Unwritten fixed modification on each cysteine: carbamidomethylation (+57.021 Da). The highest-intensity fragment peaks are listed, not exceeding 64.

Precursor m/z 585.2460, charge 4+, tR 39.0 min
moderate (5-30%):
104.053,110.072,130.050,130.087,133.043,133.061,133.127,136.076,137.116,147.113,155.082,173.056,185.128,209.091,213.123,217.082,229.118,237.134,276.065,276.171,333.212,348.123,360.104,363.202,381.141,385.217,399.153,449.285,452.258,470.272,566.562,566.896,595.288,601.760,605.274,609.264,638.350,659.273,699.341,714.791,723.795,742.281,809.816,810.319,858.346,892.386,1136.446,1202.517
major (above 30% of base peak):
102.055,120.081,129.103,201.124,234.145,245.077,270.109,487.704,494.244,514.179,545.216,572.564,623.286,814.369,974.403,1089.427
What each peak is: 147.113: y1 +K, 234.145: y2 +S, 333.212: y3 +V, 470.272: y4 +H, 699.341: y6 +ND, 814.369: y7 +D, 974.403: y8 +C, 487.704: y8++, 1089.427: y9 +D, 545.216: y9++, 1202.517: y10 +L, 601.760: y10++, 659.273: y11++ +D, 723.795: y12++ +E, 809.816: y14++ +GD, 858.346: y15++ +P, 572.564: y15+++, 276.171: b2 +KF, 363.202: b3 +S, 494.244: b4 +M, 623.286: b5 +E, 892.386: b8 +PGD, 129.103: y1-H2O, 130.087: y1-NH3, 452.258: y4-H2O, 714.791: y12-H2O++, 605.274: b5-H2O, 595.288: a5, 155.082: int. PG, 173.056: int. GD, 201.124: int. DL-CO, 217.082: int. DE-CO, 229.118: int. DL, 237.134: int. HV, 245.077: int. DE, 270.109: int. PGD, 276.065: int. DC, 348.123: int. SME, 360.104: int. DED, 399.153: int. EPGD, 514.179: int. PGDED, 102.055: immonium E, 104.053: immonium M, 110.072: immonium H, 120.081: immonium F, 133.043: immonium C(cam), 810.319: y14++ isotope
Candidates, best first:
  KFSMEPGDEDLDCDNDHVSK (confident, 99%)
PTMs: only the fixed ones; Molecular formula: C95H144N26O39S2; Calculated monoisotopic mass: 2336.9525 Da; Taxon: Homo sapiens; Observed mass: 2336.955 Da

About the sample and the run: This sample is of Homo sapiens origin. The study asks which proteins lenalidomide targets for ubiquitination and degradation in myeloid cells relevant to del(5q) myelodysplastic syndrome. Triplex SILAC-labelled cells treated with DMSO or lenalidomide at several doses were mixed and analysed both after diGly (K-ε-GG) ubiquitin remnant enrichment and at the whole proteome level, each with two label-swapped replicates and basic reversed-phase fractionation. Experimental condition: extract: whole proteome; method: triplex SILAC (light/medium/heavy), basic reversed-phase fractionation, Q Exactive; silac mix: light DMSO, medium lenalidomide 1 uM, heavy lenalidomide 10 uM; fraction: 07. Peptides were produced with trypsin as the protease. Fragmentation mode: HCD.